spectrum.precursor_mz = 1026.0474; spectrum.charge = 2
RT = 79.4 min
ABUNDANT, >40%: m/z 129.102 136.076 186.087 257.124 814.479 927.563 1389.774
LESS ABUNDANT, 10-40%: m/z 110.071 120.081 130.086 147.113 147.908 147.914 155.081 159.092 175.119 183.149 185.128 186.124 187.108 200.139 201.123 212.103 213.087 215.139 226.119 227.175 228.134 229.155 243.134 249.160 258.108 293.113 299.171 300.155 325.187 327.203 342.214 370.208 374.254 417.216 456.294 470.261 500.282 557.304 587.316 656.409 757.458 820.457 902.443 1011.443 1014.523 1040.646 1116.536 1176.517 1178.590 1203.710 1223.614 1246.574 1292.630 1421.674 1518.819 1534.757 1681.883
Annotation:
136.076 Imm-Y
185.128 int(AI)
186.087 b2
201.123 int(SI)
227.175 int(LL)
229.155 y2
257.124 b3
293.113 int(YE)
299.171 int(NAI)
342.214 a4
370.208 b4
456.294 y4
656.409 y6
757.458 y7
814.479 y8
927.563 y9
1011.443 b9
1040.646 y10
1203.710 y11
1389.774 y13
1518.819 y14
1681.883 y15
Assignment: ANAIYEGEYLLGTSIARPL
Confidence: high, 99%
PTMs: none | Share of listed intensity explained: 49% | Bond coverage: 13 of 18 | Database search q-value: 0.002 | Source protein: Argininosuccinate synthase (argG, A0AA86ANM8) | Residues: 83-101 | Termini: one end was not made by the enzyme | Residues the ladder does not order: A1-N2, G7-E8, S14-I15, A16-R17, P18-L19

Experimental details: The study's record names Sulfurospirillum multivorans and Sulfurospirillum cavolei NBRC 109482. The sample: material: cells; extract: crude extract, short SDS gel cleanup. Cleaved with trypsin. Run on Orbitrap Fusion, fragmented with HCD.